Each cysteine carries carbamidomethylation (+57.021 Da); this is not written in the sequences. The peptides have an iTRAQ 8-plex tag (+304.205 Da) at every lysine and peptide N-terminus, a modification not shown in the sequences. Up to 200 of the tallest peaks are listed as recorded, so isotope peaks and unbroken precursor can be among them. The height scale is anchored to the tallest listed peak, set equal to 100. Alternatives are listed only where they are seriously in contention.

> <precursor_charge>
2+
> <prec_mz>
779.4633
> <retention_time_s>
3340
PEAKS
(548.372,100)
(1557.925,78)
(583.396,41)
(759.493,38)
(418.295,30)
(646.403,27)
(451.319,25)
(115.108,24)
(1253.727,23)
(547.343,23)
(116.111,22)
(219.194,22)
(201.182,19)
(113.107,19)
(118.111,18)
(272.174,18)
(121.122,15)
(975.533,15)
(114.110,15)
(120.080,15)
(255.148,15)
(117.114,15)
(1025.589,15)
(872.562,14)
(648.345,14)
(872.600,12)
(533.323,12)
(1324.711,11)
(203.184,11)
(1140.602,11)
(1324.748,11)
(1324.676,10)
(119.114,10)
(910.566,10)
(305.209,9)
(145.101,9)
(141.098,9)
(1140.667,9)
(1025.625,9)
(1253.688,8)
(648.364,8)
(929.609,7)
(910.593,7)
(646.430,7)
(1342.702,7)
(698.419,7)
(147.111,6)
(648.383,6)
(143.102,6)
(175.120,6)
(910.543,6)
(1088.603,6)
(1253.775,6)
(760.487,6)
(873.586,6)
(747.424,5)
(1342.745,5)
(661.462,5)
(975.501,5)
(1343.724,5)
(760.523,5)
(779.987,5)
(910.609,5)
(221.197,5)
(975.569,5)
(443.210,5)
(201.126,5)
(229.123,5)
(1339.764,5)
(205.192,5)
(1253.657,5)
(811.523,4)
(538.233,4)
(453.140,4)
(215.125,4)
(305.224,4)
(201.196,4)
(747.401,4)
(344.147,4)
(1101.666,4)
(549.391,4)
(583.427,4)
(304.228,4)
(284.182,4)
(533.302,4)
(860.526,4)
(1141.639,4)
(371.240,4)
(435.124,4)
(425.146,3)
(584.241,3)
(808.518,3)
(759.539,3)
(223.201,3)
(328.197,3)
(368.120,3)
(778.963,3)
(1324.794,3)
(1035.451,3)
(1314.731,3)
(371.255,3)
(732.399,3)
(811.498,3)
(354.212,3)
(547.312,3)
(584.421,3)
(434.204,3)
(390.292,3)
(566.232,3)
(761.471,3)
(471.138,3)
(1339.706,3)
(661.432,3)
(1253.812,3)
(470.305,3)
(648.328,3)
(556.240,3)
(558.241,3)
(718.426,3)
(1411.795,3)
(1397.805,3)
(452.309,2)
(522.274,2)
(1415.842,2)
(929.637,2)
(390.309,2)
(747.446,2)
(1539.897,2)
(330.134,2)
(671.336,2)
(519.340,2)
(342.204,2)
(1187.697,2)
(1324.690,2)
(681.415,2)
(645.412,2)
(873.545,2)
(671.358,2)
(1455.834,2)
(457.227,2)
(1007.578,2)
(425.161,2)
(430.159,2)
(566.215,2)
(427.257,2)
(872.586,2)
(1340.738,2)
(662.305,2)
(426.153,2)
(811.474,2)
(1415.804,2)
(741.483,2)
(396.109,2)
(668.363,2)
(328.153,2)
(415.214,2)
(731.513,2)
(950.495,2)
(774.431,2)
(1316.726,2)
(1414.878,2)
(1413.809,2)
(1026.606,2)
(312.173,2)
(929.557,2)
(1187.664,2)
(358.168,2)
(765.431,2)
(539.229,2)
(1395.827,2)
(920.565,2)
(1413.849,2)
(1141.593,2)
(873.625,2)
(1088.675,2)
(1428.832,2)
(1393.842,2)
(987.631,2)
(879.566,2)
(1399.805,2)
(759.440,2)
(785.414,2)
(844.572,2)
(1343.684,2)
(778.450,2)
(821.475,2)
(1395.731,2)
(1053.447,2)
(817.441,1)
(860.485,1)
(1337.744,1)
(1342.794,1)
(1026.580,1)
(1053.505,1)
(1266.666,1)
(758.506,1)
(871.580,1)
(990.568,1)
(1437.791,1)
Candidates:
1) LDDVIDLVVPR - confident, 99%
Formula: C63[13C]7H120N17[15N]O21
Intensity explained: 29%
Backbone bonds with an ion: 10 of 10
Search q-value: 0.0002
Residues whose order the peaks leave open: none
Fragment assignments:
y(1)	175.120
y(2)	272.174
y(3)	371.240
y(4)	470.305
y(5)	583.396
y(6)	698.419
y(7)	811.498
y(8)	910.566
y(9)	1025.589
y(10)	1140.602
b(1)	418.295
b(2)	533.323
b(3)	648.345
b(4)	747.424
b(5)	860.485
b(6)	975.533
b(7)	1088.603
b(8)	1187.697
y(2)-NH3	255.148
y(3)-NH3	354.212
y(9)-H2O	1007.578
a(1)	390.309
internal IDL	342.204
internal DLVV	427.257
internal DDVI	443.210
reporter ion	113.107
reporter ion	114.110
reporter ion	115.108
reporter ion	116.111
reporter ion	117.114
reporter ion	118.111
reporter ion	119.114
reporter ion	121.122

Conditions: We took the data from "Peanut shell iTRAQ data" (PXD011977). Material from Arachis hypogaea was analysed. The sample: run type: fraction series; material: shell; extract: high-pH reversed-phase peptide fraction; itraq channels: mixed treatment conditions. Cleavage enzyme: trypsin. The instrument was TripleTOF 5600.